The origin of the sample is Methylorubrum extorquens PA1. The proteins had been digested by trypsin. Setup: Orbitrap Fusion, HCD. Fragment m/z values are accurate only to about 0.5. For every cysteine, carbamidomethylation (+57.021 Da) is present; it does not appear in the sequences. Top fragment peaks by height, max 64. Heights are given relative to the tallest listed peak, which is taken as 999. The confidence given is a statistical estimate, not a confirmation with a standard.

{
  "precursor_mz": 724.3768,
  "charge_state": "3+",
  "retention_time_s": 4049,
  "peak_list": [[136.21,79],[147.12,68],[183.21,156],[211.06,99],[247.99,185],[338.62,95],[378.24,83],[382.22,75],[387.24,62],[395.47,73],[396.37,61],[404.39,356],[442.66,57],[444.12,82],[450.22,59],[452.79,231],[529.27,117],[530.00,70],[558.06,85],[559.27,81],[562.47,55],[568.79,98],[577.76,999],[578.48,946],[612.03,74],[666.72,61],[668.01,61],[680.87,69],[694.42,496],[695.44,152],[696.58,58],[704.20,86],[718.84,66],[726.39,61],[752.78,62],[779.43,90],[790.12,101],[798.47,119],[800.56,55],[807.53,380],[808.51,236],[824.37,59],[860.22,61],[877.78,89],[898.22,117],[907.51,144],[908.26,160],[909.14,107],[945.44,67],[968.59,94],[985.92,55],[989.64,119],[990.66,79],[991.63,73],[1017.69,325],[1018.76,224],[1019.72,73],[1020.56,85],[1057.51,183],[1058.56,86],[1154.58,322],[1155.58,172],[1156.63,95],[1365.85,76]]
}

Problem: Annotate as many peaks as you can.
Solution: 147.12 y1 +K, 450.22 y4 +SDT, 726.39 y6 +FE, 1057.51 y9 +PYA, 529.27 y9++, 1154.58 y10 +P, 577.76 y10++, 382.22 b4, 694.42 b7 +PTN, 807.53 b8 +L, 404.39 b8++, 452.79 b9++ +P, 1017.69 b10 +I, 558.06 b11++ +P, 779.43 y7-H2O, 568.79 y10-H2O++, 136.21 immonium Y, 695.44 b7 isotope, 808.51 b8 isotope, 1018.76 b10 isotope, 1058.56 y9 isotope, 1155.58 y10 isotope

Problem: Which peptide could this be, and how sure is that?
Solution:
- RGPAPTNLPIPPYAFESDTK (very strong, 99%)

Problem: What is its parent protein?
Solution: Ubiquinol-cytochrome c reductase iron-sulfur subunit (petA, A0A1S1PAB1), residues 151 to 170.

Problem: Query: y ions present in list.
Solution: y1, y4, y6, y9 and y10.